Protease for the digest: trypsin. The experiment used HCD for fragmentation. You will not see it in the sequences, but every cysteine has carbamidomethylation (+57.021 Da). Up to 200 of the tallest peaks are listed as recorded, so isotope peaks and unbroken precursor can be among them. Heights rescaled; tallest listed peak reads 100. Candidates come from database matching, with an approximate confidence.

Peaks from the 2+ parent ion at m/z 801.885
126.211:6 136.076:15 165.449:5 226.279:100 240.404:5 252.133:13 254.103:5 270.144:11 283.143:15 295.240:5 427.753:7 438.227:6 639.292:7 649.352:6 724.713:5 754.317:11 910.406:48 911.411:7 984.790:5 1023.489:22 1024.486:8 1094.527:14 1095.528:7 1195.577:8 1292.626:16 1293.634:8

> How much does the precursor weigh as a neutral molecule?
Computed: 1601.755 Da. Method: (m/z − 1.00728) × 2.

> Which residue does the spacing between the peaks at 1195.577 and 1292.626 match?
The peaks are 97.049 apart, matching proline (P) with residue mass 97.053.

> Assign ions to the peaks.
136.08: imm. Y, 252.13: int(PTA-H2O), 270.14: int(PTA), 283.14: a_2+, 639.29: y_5+, 754.32: y_6+, 910.41: y_8+, 911.41: y_8+ isotope, 1023.49: y_9+, 1024.49: y_9+ isotope, 1094.53: y_10+, 1095.53: y_10+ isotope, 1195.58: y_11+, 1292.63: y_12+, 1293.63: y_12+ isotope

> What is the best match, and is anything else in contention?
YFPTALGVDDFMAR - 99%

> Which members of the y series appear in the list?
y5, y6, y8, y9, y10, y11 and y12.

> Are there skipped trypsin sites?
It has none.

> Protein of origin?
Low-CO2 inducible protein LCIC (LciC, Q75NZ1, Chlamydomonas reinhardtii), residues 84 to 97.

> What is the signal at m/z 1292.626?
Assignment for m/z 1292.626: y_12+, i.e. the last 12 residues (PTALGVDDFMAR), charge 1+.